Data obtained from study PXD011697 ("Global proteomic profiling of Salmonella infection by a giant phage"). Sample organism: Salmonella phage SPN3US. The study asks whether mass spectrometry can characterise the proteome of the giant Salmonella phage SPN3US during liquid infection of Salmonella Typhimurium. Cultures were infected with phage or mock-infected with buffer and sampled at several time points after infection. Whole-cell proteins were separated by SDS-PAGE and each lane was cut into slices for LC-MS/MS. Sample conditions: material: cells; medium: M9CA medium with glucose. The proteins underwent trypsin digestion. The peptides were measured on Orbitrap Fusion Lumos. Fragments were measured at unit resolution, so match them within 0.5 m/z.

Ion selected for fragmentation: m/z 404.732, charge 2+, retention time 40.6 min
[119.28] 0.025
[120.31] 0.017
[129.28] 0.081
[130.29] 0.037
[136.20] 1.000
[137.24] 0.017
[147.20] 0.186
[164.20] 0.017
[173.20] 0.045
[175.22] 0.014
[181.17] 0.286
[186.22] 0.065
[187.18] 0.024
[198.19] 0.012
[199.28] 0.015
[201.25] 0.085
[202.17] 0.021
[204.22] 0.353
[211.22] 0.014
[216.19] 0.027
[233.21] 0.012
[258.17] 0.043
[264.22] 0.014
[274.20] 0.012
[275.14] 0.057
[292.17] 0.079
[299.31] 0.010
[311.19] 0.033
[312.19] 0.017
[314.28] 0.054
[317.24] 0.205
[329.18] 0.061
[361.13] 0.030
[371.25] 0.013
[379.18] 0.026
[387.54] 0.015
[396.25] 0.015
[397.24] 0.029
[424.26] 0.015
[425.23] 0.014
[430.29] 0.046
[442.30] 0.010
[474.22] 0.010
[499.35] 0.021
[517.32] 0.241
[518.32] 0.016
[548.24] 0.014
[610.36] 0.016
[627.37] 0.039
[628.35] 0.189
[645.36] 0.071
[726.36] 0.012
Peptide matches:
1. YQSLIGK | high
Modifications: none | Bonds covered: 5 of 6 | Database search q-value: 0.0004 | Neutral mass: 807.449 Da | Residues the ladder does not order: Y1-Q2
Peak assignments: y1 at 147.20 | y2 at 204.22 | y3 at 317.24 | y4 at 430.29 | y5 at 517.32 | b2 at 292.17 | b3 at 379.18 | y2-18 at 186.22 | y5-18 at 499.35 | y6-18 at 627.37 | y6-17 at 628.35 | b2-17 at 275.14 | b3-18 at 361.13 | y5 13C at 518.32